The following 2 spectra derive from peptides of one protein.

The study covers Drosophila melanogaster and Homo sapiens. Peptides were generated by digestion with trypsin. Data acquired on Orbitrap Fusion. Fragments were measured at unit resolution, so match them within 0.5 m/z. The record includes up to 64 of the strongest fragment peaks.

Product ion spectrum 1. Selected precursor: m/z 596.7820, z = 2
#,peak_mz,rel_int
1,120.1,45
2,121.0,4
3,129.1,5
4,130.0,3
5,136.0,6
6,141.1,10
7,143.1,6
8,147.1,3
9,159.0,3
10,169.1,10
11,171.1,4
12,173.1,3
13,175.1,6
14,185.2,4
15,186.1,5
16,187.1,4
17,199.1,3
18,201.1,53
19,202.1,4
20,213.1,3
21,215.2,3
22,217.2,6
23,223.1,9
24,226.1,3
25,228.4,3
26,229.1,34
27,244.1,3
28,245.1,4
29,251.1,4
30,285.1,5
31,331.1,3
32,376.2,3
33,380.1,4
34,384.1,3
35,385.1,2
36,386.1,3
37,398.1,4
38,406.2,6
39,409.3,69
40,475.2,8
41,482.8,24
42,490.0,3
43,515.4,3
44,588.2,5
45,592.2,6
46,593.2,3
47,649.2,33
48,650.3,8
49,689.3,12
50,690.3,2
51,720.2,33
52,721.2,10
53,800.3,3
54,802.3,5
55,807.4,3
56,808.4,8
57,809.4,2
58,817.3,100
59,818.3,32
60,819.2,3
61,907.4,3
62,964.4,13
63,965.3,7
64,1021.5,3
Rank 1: DIFPAGWC[Carbamidomethyl]AR
Posterior probability: 99%
Labelled peaks: imm. F at 120.1; imm. W at 159.0; y(1) at 175.1; a(2) at 201.1; b(2) at 229.1; b(3) at 376.2; y(3) at 406.2; y(7)^2 at 409.3; y(8)^2 at 482.8; y(4) at 592.2; y(4) M+1 at 593.2; y(5) at 649.2; y(5) M+1 at 650.3; y(6) at 720.2; y(6) M+1 at 721.2; y(7)-NH3 at 800.3; y(7) at 817.3; y(7) M+1 at 818.3; y(8) at 964.4; y(8) M+1 at 965.3

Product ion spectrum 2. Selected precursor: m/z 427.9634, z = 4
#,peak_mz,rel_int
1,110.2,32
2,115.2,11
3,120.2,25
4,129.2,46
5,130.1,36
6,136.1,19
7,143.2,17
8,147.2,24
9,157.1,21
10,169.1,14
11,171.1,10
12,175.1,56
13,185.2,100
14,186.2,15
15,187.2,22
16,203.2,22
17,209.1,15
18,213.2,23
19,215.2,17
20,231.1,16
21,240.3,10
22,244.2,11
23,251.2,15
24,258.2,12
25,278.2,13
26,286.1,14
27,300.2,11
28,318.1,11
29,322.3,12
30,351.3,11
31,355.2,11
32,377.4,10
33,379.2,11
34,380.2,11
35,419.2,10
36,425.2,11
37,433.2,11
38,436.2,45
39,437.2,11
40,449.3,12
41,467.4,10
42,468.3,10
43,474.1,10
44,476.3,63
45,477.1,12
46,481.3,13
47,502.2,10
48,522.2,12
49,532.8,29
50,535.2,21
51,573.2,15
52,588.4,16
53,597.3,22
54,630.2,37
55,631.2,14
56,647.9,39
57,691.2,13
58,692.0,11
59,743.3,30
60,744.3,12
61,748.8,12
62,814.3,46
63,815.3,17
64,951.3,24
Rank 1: LVDSTEIHAIGHC[Carbamidomethyl]EK
Posterior probability: 99%
Labelled peaks: y(1) at 147.2; a(2) at 185.2; b(2) at 213.2; a(3) at 300.2; y(3) at 436.2; y(3) M+1 at 437.2; y(8)^2 at 476.3; y(9)^2 or y(14)^3 at 532.8; y(4) at 573.2; y(10)^2 at 597.3; y(5) at 630.2; y(5) M+1 at 631.2; y(11)^2 at 647.9; y(12)^2 at 691.2; y(6) at 743.3; y(6) M+1 at 744.3; y(13)^2 at 748.8; y(7) at 814.3; y(7) M+1 at 815.3; y(8) at 951.3

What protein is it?
Polycomb protein Scm (Scm, Q9VHA0, Drosophila melanogaster).

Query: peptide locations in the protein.
LVDSTEIHAIGHCEK (251-265), DIFPAGWCAR (365-374).

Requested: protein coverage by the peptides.
25 out of 877 residues (3%).